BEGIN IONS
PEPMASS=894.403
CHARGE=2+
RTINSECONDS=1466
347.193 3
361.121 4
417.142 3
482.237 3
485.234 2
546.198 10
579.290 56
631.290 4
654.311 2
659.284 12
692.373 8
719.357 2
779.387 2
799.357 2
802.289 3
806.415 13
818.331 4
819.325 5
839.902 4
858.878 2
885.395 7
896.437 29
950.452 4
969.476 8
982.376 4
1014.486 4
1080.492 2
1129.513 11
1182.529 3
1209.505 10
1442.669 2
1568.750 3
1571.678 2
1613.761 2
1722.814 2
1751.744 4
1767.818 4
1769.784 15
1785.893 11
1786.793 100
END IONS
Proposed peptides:
1. C(pam)GEGQLC(cam)YNLPGSYR [0.75]
Measured neutral mass: 1786.791 Da
Peak identities:
482.237  y4
579.290  y5 +P
692.373  y6 +L
806.415  y7 +N
969.476  y8 +Y
1129.513  y9 +C(cam)
361.121  b3 +C(pam)GE
546.198  b5 +GQ
659.284  b6 +L
982.376  b8 +C(cam)Y
1209.505  b10 +NL
802.289  b7-NH3
631.290  a6
885.395  prec-H2O^2+

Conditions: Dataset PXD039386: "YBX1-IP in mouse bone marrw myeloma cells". Organism of origin: Mus musculus. Sample conditions: material: bone marrow myeloma cells; treatment: immunoprecipitation with anti-YBX1 antibody; extract: YBX1 immunoprecipitate, in-gel trypsin digest. Proteins were proteolysed with trypsin. Tandem mass spectra were obtained on Q Exactive HF by means of CID fragmentation.